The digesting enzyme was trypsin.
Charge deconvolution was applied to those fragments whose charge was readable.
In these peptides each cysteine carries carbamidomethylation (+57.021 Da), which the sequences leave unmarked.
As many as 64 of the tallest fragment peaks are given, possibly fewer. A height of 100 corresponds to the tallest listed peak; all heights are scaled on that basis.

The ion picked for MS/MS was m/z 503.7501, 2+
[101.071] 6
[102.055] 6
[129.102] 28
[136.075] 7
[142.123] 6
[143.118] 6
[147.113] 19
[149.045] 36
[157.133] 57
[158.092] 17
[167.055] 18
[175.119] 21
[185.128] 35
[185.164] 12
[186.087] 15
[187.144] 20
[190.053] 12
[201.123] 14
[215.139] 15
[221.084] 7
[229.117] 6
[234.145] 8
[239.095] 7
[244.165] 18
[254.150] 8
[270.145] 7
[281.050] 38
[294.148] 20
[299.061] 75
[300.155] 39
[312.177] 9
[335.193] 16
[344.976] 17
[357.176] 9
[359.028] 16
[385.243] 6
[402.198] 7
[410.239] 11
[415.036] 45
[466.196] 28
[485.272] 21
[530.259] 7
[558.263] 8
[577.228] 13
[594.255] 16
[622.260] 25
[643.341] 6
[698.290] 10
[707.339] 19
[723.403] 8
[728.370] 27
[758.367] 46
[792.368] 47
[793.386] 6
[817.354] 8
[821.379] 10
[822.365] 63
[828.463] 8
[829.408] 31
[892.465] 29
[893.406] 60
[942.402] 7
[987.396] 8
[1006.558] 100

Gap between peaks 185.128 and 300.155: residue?
The two peaks differ by 115.027; this matches aspartate (D), residue mass 115.027.

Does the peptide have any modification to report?
Affirmative: oxidation on M8.

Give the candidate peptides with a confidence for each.
LADLQGDM[Oxidation]K
Reliability: 0.90

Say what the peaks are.
101.071 [immonium Q] | 129.102 [y1-H2O+] | 147.113 [y1+] | 157.133 [a2+] | 185.128 [b2+] | 294.148 [y2+] | 300.155 [b3+] | 357.176 [int. DLQ] | 402.198 [y4-CH4SO+] | 466.196 [y4+] | 530.259 [y5-CH4SO+] | 577.228 [y5-NH3+] | 594.255 [y5+] | 643.341 [y6-CH4SO+] | 707.339 [y6+] | 758.367 [y7-CH4SO+] | 822.365 [y7+] | 829.408 [y8-CH4SO+] | 893.406 [y8+]

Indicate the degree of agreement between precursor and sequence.
The computed m/z is 503.7473; the error is therefore +5.5 ppm.